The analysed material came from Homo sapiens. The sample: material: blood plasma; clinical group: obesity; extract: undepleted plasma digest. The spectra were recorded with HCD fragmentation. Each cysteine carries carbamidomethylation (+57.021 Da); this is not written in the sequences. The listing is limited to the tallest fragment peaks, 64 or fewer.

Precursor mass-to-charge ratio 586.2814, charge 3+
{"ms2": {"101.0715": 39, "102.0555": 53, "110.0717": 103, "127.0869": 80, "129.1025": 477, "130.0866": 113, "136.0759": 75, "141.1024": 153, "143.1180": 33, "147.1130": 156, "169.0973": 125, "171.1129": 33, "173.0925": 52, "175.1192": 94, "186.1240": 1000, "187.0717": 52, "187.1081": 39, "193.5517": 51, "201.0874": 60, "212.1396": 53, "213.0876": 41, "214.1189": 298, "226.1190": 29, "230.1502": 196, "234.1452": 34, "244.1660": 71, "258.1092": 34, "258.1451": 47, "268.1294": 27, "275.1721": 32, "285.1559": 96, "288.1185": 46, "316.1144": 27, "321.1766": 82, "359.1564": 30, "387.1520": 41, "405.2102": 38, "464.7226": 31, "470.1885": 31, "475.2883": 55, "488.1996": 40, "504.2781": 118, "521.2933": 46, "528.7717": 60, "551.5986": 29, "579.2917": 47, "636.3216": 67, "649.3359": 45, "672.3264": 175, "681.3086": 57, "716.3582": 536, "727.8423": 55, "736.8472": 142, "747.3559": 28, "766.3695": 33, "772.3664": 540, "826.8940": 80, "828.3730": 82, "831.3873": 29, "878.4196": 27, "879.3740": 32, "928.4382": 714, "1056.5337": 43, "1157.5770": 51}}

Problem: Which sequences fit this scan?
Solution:
  NVAEGETKPDPDVTER	near certain, 99%

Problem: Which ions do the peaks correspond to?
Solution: 175.1192 y1, 405.2102 y3, 504.2781 y4, 716.3582 y6, 831.3873 y7, 928.4382 y8, 464.7226 y8++, 1056.5337 y9, 528.7717 y9++, 1157.5770 y10, 579.2917 y10++, 672.3264 y12++, 736.8472 y13++, 772.3664 y14++, 214.1189 b2, 285.1559 b3, 727.8423 y13-H2O++, 268.1294 b3-NH3, 186.1240 a2, 143.1180 int VA-CO, 171.1129 int VA, 173.0925 int AE-CO, 187.0717 int EG, 201.0874 int AE, 212.1396 int TK-H2O, 213.0876 int PD, 230.1502 int TK, 258.1092 int AEG, 288.1185 int GET, 316.1144 int EGE, 387.1520 int AEGE, 102.0555 Imm-E

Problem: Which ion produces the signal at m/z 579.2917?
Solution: The ion at m/z 579.2917 is y10++, corresponding to the last 10 residues (TKPDPDVTER), charge 2+.